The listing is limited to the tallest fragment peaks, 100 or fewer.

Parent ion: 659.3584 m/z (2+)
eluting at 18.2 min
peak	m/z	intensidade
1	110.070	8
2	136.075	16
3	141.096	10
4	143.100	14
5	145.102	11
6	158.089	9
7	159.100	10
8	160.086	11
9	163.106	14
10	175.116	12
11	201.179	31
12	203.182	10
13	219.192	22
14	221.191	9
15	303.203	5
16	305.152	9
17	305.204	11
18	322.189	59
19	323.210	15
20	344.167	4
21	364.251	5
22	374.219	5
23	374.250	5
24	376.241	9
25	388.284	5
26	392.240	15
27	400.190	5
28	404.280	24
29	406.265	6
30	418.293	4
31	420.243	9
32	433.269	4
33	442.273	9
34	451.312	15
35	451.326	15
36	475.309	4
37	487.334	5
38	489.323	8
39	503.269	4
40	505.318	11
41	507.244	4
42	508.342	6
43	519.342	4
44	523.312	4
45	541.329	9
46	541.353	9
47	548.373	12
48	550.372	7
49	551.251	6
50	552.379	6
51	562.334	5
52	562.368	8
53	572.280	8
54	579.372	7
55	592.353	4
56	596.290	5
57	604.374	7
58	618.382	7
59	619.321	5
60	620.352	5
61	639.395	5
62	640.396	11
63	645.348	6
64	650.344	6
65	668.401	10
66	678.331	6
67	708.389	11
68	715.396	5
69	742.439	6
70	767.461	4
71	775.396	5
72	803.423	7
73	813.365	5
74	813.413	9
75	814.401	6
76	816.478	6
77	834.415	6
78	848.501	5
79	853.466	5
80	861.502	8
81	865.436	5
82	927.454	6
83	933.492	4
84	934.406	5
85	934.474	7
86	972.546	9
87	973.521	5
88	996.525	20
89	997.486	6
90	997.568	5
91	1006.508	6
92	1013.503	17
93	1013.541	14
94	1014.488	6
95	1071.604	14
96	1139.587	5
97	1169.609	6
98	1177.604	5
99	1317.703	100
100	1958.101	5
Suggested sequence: [iTRAQ8plex]-SIYVGGDFR
Confidence in the match: strong
Chemical formula: C53[13C]7H92N15[15N]O17
Monoisotopic mass: 1316.7032 Da
Backbone bonds with an ion: 6 of 8
Source protein: Complex III subunit II (Ahy_B09g095018, A0A444XCR7)
Protein positions: 291-299
Measured neutral mass: 1316.702 Da
Order not fixed by the main ion series: G5-D7
Identified fragments: 136.075 -> Y immonium, 158.089 -> y1-NH3, 175.116 -> y1, 322.189 -> y2, 364.251 -> a1, 392.240 -> b1, 505.318 -> b2, 551.251 -> y5, 640.396 -> a3, 650.344 -> parent-H2O^2+, 668.401 -> b3, 767.461 -> b4, 996.525 -> b7, 1317.703 -> parent

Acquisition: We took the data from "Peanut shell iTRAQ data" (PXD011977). Source organism: Arachis hypogaea. Sample conditions: run type: fraction series; material: shell; extract: high-pH reversed-phase peptide fraction; itraq channels: mixed treatment conditions. Peptides were produced with trypsin as the protease. Recorded on TripleTOF 5600.